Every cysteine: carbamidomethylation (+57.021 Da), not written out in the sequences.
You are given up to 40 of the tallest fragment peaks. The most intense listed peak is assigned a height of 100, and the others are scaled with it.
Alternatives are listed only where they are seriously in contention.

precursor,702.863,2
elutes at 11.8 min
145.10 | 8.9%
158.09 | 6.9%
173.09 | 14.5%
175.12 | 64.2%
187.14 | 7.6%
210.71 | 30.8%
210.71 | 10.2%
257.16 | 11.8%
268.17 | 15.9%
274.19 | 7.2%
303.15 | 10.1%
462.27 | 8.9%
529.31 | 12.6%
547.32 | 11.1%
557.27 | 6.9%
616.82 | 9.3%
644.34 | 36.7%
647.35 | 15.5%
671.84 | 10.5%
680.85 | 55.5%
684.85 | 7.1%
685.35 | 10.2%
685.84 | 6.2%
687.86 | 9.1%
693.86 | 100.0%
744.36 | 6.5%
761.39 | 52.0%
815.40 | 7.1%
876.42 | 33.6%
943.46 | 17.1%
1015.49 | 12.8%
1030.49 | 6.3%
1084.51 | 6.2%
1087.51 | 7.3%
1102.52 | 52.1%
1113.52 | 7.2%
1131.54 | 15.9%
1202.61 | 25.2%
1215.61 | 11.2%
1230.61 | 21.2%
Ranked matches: {"ATISRDNGQSTVR": "99%"}
PTMs: none
Bonds covered: 9 of 12
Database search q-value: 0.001
Matched peaks: [(145.10, "a2"), (158.09, "y1-17"), (173.09, "b2"), (175.12, "y1"), (257.16, "y2-17"), (268.17, "b3-18"), (274.19, "y2"), (462.27, "y4"), (529.31, "b5"), (557.27, "b11-18^2+"), (616.82, "y11^2+"), (644.34, "b6"), (647.35, "y6"), (693.86, "prec-18^2+"), (744.36, "y7-17"), (761.39, "y7"), (815.40, "b8"), (876.42, "y8"), (943.46, "b9"), (1015.49, "y9-17"), (1030.49, "b10"), (1102.52, "y10-17"), (1113.52, "b11-18"), (1131.54, "b11"), (1202.61, "a12"), (1215.61, "y11-17"), (1230.61, "b12")]

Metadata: Digested with trypsin. The fragments were produced by HCD.